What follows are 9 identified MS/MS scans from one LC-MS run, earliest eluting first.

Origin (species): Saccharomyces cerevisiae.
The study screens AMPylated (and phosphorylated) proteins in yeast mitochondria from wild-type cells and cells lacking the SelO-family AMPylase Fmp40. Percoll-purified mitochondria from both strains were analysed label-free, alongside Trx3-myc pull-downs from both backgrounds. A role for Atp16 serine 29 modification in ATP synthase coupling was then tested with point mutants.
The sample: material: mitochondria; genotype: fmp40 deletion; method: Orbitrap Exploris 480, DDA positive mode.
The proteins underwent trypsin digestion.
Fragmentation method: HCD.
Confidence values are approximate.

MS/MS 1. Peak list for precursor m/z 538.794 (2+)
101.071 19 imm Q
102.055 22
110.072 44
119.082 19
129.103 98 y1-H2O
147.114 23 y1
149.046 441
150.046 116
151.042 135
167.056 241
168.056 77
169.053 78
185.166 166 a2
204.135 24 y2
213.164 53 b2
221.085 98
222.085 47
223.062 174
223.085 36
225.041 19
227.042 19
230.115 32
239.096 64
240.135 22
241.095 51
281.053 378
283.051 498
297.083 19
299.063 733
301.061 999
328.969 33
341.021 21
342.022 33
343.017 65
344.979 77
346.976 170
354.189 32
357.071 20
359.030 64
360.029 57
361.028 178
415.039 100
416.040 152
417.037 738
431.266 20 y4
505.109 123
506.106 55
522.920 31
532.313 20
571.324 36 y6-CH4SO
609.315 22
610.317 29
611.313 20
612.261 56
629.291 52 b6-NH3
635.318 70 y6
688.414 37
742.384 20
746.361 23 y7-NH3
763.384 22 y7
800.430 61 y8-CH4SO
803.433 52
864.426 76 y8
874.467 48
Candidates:
1. LVTQGM(ox)VQGK - 0.90
Monoisotopic mass: 1075.5696 Da | From protein: Leucine--tRNA ligase, mitochondrial (NAM2, P11325) | Position in protein: 594-603 | Neutral mass: 1075.573 Da

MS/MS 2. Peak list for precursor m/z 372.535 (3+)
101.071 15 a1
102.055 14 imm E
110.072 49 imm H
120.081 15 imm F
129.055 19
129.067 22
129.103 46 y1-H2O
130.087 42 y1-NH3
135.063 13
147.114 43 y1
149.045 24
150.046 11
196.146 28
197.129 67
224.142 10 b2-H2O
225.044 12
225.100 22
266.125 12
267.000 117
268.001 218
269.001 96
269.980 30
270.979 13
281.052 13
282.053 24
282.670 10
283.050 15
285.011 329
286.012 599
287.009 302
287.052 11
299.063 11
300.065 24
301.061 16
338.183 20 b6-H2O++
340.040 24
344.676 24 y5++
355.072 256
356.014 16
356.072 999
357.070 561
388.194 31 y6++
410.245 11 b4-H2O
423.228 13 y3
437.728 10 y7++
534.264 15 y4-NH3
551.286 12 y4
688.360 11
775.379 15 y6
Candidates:
1. QIVSHQFEK - 0.90
Monoisotopic mass: 1114.5771 Da | From protein: Dynamin-like GTPase MGM1, mitochondrial (MGM1, P32266) | Position in protein: 460-468 | Neutral mass: 1114.583 Da

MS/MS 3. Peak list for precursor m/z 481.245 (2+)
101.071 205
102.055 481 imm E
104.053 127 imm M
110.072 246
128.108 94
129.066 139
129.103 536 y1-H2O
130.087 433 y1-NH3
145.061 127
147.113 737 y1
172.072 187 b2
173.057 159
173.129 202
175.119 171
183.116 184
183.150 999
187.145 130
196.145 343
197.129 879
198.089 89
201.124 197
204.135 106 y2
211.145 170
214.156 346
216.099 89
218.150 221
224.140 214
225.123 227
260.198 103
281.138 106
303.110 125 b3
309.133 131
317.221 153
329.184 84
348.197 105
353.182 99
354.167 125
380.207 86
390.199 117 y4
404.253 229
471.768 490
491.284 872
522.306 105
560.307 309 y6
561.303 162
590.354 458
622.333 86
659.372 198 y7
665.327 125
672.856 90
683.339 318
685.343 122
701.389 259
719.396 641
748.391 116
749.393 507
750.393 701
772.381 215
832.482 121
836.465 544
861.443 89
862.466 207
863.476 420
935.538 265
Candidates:
1. NGMVGLGEGK - 0.90
Monoisotopic mass: 960.4699 Da | From protein: Small ribosomal subunit protein uS5m (MRPS5, P33759) | Position in protein: 176-185 | Neutral mass: 960.475 Da
Further peaks fit a co-eluting peptide: QLEVSSGIK, 2+, precursor 480.77. Ions: 260.20 [y2] | 317.22 [y3] | 404.25 [y4] | 491.28 [y5] | 590.35 [y6] | 719.40 [y7] | 832.48 [y8]

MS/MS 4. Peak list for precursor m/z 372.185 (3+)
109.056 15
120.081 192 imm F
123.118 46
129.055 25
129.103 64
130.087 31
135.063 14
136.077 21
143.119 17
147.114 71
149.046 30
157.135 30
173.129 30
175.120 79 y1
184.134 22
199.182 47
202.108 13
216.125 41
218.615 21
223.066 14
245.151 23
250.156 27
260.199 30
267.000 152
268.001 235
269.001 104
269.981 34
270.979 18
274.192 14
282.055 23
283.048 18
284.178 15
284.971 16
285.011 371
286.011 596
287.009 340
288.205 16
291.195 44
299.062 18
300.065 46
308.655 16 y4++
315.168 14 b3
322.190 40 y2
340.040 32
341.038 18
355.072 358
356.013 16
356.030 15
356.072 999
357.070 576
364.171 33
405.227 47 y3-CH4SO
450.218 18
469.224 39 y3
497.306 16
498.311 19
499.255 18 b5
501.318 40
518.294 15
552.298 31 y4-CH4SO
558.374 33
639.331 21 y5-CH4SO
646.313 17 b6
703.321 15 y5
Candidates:
1. KEGPSFM(ox)FR - 0.90
Monoisotopic mass: 1113.5277 Da | From protein: Mitochondrial dicarboxylate transporter (DIC1, Q06143) | Position in protein: 255-263 | Neutral mass: 1113.533 Da

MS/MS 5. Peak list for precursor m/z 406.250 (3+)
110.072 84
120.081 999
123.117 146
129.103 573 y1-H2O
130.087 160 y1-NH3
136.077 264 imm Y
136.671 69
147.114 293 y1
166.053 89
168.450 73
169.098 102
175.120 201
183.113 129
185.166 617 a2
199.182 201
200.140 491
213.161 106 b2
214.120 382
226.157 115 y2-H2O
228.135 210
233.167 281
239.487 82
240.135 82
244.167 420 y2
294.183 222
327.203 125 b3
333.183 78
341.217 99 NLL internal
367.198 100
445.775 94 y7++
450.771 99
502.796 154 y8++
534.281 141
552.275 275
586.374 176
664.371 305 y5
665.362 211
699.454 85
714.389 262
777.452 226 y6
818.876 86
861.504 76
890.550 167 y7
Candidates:
1. LVNLLEKYPK - 0.99
Monoisotopic mass: 1215.7227 Da | From protein: Cytochrome B pre-mRNA-processing protein 6 (CBP6, P07253) | Position in protein: 14-23 | Neutral mass: 1215.728 Da

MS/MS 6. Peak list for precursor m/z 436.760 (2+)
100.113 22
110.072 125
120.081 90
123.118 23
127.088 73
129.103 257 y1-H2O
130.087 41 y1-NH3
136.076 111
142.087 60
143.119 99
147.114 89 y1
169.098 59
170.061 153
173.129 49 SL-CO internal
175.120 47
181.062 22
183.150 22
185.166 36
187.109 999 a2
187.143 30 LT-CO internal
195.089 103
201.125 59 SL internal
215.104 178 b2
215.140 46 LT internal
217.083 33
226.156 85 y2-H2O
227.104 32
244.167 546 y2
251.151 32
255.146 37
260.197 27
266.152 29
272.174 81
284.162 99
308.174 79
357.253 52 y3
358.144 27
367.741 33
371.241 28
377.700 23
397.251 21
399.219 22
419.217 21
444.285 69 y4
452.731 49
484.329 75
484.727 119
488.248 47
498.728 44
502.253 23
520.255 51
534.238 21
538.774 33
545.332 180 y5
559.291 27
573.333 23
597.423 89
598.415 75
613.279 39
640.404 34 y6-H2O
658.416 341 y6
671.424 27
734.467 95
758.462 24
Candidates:
1. DVLTSLPK - 0.99
Monoisotopic mass: 871.5015 Da | From protein: MIOREX complex component 9 (MRX9, Q07349) | Position in protein: 183-190 | Neutral mass: 871.505 Da

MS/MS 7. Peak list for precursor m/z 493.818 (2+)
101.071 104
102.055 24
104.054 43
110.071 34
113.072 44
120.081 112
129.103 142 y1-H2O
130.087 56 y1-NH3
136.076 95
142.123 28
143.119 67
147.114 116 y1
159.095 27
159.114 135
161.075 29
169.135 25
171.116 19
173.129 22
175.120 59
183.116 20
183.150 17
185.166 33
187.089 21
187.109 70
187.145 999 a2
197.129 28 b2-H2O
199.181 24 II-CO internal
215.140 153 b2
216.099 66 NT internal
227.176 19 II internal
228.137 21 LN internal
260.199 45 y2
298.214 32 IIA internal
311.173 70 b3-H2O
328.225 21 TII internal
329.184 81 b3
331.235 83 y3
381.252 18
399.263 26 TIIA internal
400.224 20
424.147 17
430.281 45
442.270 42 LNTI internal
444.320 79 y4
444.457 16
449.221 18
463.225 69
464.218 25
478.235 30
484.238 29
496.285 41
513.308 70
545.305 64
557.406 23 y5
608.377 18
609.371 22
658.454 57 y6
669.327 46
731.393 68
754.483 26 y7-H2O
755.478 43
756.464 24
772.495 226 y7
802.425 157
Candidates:
1. TLNTIIAIK - 0.99
Monoisotopic mass: 985.6172 Da | From protein: MIOREX complex component 9 (MRX9, Q07349) | Position in protein: 371-379 | Neutral mass: 985.621 Da

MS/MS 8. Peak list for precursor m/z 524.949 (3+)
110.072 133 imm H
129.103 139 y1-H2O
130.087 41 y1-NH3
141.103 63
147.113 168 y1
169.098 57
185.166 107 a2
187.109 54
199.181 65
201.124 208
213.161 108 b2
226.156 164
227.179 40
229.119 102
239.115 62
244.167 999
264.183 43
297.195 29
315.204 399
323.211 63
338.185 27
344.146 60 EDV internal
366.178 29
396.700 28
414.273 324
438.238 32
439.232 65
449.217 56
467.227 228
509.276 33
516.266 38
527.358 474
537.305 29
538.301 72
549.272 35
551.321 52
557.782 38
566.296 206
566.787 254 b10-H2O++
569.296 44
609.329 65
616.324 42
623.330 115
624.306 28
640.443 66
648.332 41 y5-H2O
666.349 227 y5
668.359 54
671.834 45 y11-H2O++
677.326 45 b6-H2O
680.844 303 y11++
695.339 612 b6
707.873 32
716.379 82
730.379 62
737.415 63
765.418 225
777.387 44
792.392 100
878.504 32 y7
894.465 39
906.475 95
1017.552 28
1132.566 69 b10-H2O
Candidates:
1. VLTHEDVLNEYLK - 0.85
2. none of these - 0.15
Monoisotopic mass: 1571.8195 Da | From protein: Pre-mRNA-processing protein PRP40 (PRP40, P33203) | Position in protein: 319-331 | Neutral mass: 1571.825 Da

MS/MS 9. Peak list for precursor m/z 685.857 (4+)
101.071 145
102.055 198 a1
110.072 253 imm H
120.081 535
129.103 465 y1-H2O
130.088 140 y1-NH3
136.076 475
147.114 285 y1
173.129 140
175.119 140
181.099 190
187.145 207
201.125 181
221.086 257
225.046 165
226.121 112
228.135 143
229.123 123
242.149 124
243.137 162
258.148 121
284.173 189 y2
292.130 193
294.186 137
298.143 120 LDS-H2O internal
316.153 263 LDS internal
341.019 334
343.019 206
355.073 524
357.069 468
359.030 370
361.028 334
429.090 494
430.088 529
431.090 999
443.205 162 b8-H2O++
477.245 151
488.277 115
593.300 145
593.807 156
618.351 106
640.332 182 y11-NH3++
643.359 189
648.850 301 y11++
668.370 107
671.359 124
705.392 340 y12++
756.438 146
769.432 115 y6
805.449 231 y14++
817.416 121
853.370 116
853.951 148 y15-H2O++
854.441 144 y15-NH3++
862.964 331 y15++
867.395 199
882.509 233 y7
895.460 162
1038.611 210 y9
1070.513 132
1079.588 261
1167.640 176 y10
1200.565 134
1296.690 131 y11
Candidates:
1. EDNSKEVTLDSLLEEGVLDKEIHK - 0.90
Monoisotopic mass: 2739.3814 Da | From protein: ATP-dependent RNA helicase MSS116, mitochondrial (MSS116, P15424) | Position in protein: 96-119 | Neutral mass: 2739.399 Da